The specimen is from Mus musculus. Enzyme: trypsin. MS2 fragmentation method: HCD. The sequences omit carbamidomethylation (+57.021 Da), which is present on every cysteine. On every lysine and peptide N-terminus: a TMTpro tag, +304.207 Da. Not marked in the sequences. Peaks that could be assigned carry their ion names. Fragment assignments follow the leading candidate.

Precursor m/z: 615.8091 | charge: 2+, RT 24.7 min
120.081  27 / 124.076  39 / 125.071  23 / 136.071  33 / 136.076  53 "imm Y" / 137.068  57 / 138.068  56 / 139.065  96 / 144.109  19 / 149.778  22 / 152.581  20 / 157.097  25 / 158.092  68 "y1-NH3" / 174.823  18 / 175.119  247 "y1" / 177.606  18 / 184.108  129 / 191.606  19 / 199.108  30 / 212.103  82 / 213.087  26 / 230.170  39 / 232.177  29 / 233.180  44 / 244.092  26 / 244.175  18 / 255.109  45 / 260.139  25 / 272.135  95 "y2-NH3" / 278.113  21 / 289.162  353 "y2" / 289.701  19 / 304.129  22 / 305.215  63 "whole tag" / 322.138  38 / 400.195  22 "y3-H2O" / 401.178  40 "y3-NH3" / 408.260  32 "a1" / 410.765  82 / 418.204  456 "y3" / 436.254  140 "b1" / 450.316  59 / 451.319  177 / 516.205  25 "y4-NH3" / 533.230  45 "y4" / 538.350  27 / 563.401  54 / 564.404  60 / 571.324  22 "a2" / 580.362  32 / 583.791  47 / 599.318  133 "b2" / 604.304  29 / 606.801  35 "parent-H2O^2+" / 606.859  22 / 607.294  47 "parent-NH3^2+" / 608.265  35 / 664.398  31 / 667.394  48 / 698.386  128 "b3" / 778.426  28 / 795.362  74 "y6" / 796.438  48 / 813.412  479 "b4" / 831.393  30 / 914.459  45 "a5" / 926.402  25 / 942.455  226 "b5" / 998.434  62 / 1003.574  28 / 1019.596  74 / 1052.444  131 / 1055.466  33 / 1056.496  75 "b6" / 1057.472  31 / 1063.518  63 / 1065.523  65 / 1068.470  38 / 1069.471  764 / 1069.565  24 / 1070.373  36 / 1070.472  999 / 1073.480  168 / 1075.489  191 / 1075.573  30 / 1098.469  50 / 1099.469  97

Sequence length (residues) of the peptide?
Number of residues: 7.

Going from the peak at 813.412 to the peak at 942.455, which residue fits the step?
Gap: 129.043 | Match: glutamate (E) | Residue mass: 129.043

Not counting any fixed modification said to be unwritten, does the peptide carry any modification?
None to report.

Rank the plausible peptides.
MYVDENR
Conf.: confident, 99%

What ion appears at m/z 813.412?
Peak at m/z 813.412, assigned b4: the first 4 residues (MYVD), charge 1+.

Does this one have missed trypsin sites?
None present.